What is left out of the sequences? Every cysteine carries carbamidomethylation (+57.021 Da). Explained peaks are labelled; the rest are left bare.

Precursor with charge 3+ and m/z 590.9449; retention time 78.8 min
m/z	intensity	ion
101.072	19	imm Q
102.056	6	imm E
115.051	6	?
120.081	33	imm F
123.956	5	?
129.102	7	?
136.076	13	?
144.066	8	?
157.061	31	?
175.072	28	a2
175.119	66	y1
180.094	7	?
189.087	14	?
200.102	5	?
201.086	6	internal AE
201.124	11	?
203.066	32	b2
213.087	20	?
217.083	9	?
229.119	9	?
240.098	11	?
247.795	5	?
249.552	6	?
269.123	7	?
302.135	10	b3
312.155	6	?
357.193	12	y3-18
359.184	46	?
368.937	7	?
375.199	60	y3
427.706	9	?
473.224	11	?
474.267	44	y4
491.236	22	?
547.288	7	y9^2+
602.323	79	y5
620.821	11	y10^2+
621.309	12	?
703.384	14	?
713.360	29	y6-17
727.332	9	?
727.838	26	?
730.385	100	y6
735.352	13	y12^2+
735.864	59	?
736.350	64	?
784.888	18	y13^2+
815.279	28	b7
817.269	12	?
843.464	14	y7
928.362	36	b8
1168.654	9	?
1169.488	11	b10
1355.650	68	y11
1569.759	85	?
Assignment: SDVNDFDIIQQVAER plus a sodium ion in place of a proton (+21.982 Da), site not determined
Confidence in the match: probable
Species: Drosophila melanogaster
Precursor neutral mass: 1769.813 Da

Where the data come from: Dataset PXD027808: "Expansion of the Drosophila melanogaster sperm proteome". The sample material stems from Drosophila melanogaster. Digest: trypsin. MS instrument: Q Exactive.